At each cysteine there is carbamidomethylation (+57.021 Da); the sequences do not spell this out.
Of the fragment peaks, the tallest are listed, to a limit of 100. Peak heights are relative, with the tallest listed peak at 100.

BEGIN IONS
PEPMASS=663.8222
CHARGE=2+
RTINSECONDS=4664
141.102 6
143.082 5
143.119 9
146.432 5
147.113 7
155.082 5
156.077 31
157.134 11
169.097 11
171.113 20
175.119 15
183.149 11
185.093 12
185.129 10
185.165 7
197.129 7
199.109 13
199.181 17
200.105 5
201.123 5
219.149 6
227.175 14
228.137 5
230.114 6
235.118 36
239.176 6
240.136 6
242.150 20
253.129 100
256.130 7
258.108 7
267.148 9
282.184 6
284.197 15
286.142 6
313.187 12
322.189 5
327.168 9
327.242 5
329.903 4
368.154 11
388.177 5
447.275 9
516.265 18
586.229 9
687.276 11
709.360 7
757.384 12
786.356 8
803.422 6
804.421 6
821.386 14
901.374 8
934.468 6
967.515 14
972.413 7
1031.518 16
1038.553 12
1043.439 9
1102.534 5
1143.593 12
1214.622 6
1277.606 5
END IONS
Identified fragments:
| m/z | ion |
|---|---|
| 156.077 | y1 +H |
| 253.129 | y2 +P |
| 368.154 | y3 +D |
| 586.229 | y5 +SM |
| 687.276 | y6 +T |
| 901.374 | y8 +DV |
| 972.413 | y9 +A |
| 1043.439 | y10 +A |
| 171.113 | b2 +IG |
| 284.197 | b3 +L |
| 235.118 | y2-H2O |
| 143.119 | a2 |
| 242.150 | int(GLA) |
| 258.108 | int(AAD) |
| 286.142 | int(ADV) |
| 313.187 | int(GLAA) |
What it could be:
1. IGLAADVTSMDPH (firm, 99%)
PTMs: none; Calculated monoisotopic mass: 1325.6286 Da; Mass error: +1.0 ppm; Cleavages seen: 9 of 12; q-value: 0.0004; Source protein: Extracellular solute-binding, family 5 ABC-type transporter protein (Rmet_2496, Q1LKF3); Residues: 45-57; Taxon: Cupriavidus metallidurans; Observed mass: 1325.630 Da; Specificity: one end was not made by the enzyme; Order not shown by the fragments: I1-G2, D6-V7, S9-M10

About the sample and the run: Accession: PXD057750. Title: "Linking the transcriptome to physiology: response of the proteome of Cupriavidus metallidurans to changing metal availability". Taxonomy: Cupriavidus metallidurans CH34. Conditions of this sample: medium: Tris-buffered mineral salt medium with sodium gluconate. Protease: trypsin. Fragment spectra were generated by HCD and measured on Orbitrap Exploris 480.